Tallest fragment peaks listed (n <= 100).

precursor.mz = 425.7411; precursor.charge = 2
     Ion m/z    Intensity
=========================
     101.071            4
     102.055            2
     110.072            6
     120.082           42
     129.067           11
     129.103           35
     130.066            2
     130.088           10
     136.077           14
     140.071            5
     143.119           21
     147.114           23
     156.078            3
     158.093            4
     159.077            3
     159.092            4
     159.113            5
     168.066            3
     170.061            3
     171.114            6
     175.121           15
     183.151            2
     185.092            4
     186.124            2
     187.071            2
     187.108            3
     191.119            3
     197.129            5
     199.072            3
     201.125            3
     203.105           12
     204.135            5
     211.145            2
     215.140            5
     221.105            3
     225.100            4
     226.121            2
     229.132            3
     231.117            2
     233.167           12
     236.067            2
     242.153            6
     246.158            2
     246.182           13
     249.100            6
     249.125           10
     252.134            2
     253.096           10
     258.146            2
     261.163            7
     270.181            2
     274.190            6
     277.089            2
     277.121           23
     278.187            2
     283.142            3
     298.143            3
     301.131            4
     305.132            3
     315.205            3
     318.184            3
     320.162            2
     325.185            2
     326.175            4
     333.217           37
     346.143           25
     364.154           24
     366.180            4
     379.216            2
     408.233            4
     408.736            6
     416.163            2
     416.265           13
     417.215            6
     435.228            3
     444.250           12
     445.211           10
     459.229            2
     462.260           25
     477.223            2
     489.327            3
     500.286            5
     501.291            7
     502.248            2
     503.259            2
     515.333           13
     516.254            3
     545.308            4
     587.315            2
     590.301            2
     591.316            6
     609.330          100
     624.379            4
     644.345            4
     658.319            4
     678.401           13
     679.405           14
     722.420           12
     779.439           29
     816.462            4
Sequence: AGIFQ[+0.9840]SVK
Reliability: 0.99
Modifications: deamidation on Q5 | Chemical formula: C39H63N9O12 | Theoretical neutral mass: 849.4596 Da | Intensity explained: 50% | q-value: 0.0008 | Source protein: Cytochrome c oxidase subunit 6C (COX6C, P09669) | Location: 68-75
Fragment assignments: 147.114 -> y1 | 246.182 -> y2 | 333.217 -> y3 | 462.260 -> y4 | 609.330 -> y5 | 722.420 -> y6 | 779.439 -> y7 | 129.067 -> b2 | 242.153 -> b3 | 129.103 -> y1-H2O | 130.088 -> y1-NH3 | 315.205 -> y3-H2O | 444.250 -> y4-H2O | 591.316 -> y5-H2O | 101.071 -> a2 | 318.184 -> int(GIF) | 346.143 -> int(FQ[+0.9840]S-H2O) | 364.154 -> int(FQ[+0.9840]S) | 120.082 -> immonium F

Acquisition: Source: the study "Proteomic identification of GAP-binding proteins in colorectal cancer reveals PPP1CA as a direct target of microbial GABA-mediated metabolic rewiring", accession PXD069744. Source species: Homo sapiens. Conditions of this sample: strain: RKO; material: cell lysate; health: colorectal cancer; treatment: vehicle (DMSO). The enzyme used for digestion was trypsin. Measured on Orbitrap Fusion Lumos (HCD).